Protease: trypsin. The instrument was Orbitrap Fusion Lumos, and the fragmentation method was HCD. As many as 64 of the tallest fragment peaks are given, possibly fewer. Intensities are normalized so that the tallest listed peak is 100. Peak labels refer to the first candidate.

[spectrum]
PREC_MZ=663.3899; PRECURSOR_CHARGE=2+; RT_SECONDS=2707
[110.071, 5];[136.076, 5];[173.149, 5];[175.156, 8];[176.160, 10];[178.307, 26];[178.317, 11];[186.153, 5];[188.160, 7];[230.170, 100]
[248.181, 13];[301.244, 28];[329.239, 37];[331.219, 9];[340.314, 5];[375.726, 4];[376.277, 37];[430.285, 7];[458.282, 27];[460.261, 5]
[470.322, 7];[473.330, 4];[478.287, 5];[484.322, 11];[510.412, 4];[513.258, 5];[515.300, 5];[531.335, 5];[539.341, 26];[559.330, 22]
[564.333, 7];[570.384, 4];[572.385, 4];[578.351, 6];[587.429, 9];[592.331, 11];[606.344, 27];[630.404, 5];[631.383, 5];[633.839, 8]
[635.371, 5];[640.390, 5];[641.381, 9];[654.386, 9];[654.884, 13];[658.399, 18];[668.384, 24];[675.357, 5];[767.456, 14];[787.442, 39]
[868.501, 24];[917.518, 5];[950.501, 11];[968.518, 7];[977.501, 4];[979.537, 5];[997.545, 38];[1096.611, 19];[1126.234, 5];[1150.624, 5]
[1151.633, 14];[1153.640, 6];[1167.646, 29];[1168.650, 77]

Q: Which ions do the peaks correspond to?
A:
ion	m/z
Y immonium	136.08
whole tag	230.17
a1	301.24
b1	329.24
y1	376.28
a2	430.29
b2	458.28
a3	531.34
y2	539.34
b3	559.33
a4	630.40
b4-H2O	640.39
precursor-H2O++	654.39
precursor-NH3++	654.88
b4	658.40
y3	668.38
y4	767.46
b5	787.44
y5	868.50
b6	950.50
y6-H2O	979.54
y6	997.55

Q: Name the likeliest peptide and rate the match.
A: [+229.1629]-VETVEYK[+229.1629]
How sure: high, 99%

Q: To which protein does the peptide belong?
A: ADP-ribosylation factor 1 (ARF1, P36397), residues 53 to 59; it is shared, with other genes numbering 8.